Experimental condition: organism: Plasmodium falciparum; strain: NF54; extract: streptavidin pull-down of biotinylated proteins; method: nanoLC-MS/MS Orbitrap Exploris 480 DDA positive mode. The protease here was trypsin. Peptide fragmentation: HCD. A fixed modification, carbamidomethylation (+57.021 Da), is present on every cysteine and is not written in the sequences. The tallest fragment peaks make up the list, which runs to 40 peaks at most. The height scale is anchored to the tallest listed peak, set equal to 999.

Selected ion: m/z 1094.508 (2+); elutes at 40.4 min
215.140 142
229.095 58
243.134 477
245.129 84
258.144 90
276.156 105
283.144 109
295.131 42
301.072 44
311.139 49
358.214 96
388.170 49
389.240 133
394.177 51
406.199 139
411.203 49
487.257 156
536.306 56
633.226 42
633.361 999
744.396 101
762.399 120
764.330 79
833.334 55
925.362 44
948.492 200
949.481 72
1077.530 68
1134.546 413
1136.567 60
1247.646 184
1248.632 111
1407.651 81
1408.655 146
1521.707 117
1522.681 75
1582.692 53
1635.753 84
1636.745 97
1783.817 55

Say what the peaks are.
215.14 [a2] | 229.10 [internal NN] | 243.13 [b2] | 245.13 [internal PF] | 258.14 [y2-H2O] | 276.16 [y2] | 283.14 [internal YF-CO] | 311.14 [internal YF] | 358.21 [internal PFL] | 389.24 [y3] | 406.20 [b3] | 487.26 [internal EPFL] | 536.31 [y4] | 633.36 [y5] | 744.40 [y6-H2O] | 762.40 [y6] | 764.33 [b6-NH3] | 948.49 [y7] | 1077.53 [y8] | 1134.55 [y9] | 1247.65 [y10] | 1407.65 [y11] | 1521.71 [y12] | 1635.75 [y13] | 1636.75 [y13 iso1]

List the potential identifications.
  LEYFNNCIGEWEPFLEK (99%)

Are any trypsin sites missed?
Zero missed sites.

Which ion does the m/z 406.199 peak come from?
For m/z 406.199, the assignment is b3: the first 3 residues (LEY), charge 1+.

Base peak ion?
The signal at m/z 633.361 corresponds to y5, namely the last 5 residues (PFLEK), charge 1+.

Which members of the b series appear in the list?
b2 and b3.